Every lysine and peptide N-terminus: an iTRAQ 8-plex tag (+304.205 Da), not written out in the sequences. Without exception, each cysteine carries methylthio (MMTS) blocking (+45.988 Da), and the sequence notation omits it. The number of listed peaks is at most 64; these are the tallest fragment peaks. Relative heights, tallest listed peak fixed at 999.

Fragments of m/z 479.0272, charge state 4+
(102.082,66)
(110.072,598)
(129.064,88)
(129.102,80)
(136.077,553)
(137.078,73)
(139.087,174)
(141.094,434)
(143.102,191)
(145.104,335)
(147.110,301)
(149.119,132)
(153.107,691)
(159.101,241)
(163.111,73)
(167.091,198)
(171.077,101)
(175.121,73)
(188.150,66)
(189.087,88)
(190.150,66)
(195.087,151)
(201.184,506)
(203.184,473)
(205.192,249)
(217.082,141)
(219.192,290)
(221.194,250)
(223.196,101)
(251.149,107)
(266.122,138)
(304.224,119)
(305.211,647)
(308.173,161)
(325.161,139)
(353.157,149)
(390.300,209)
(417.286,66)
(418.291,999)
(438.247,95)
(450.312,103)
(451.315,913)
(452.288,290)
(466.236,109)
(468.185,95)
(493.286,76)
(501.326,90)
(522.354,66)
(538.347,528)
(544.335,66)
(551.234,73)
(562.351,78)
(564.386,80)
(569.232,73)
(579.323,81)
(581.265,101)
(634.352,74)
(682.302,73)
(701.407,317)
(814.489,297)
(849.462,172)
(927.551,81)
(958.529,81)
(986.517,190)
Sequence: ITDSAGHILYSK - very strong
Chemical formula: C72[13C]14H141N21[15N]2O25
Monoisotopic mass: 1912.0879 Da
Matched intensity: 43%
Cleavages seen: 7 of 11
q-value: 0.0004
Protein match: Transmembrane emp24 domain-containing protein 10 (TMED10, P49755)
Position in protein: 76-87
Ions assigned:
(102.082,66) <n/a>
(110.072,598) <H immonium>
(129.064,88) <n/a>
(129.102,80) <n/a>
(136.077,553) <Y immonium>
(137.078,73) <Y immonium 13C>
(139.087,174) <n/a>
(141.094,434) <n/a>
(143.102,191) <n/a>
(145.104,335) <n/a>
(147.110,301) <n/a>
(149.119,132) <n/a>
(153.107,691) <n/a>
(159.101,241) <n/a>
(163.111,73) <n/a>
(167.091,198) <n/a>
(171.077,101) <n/a>
(175.121,73) <n/a>
(188.150,66) <n/a>
(189.087,88) <n/a>
(190.150,66) <n/a>
(195.087,151) <n/a>
(201.184,506) <n/a>
(203.184,473) <n/a>
(205.192,249) <n/a>
(217.082,141) <n/a>
(219.192,290) <n/a>
(221.194,250) <n/a>
(223.196,101) <n/a>
(251.149,107) <n/a>
(266.122,138) <internal AGH>
(304.224,119) <n/a>
(305.211,647) <cleaved tag>
(308.173,161) <n/a>
(325.161,139) <n/a>
(353.157,149) <internal SAGH>
(390.300,209) <a1>
(417.286,66) <n/a>
(418.291,999) <b1>
(438.247,95) <n/a>
(450.312,103) <n/a>
(451.315,913) <y1>
(452.288,290) <n/a>
(466.236,109) <n/a>
(468.185,95) <n/a>
(493.286,76) <n/a>
(501.326,90) <b2-18>
(522.354,66) <n/a>
(538.347,528) <y2>
(544.335,66) <n/a>
(551.234,73) <n/a>
(562.351,78) <n/a>
(564.386,80) <n/a>
(569.232,73) <n/a>
(579.323,81) <n/a>
(581.265,101) <n/a>
(634.352,74) <n/a>
(682.302,73) <n/a>
(701.407,317) <y3>
(814.489,297) <y4>
(849.462,172) <b6>
(927.551,81) <n/a>
(958.529,81) <n/a>
(986.517,190) <b7>

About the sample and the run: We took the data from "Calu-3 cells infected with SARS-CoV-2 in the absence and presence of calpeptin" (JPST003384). Taxonomy: Homo sapiens. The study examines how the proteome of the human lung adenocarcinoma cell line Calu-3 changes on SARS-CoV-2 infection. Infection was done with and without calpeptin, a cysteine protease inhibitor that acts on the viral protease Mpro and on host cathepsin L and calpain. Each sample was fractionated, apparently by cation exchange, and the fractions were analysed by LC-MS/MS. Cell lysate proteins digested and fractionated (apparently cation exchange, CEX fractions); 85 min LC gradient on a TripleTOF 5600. Sample details: strain: Calu-3; material: cells. Digest: trypsin. The measurements were made on TripleTOF 5600.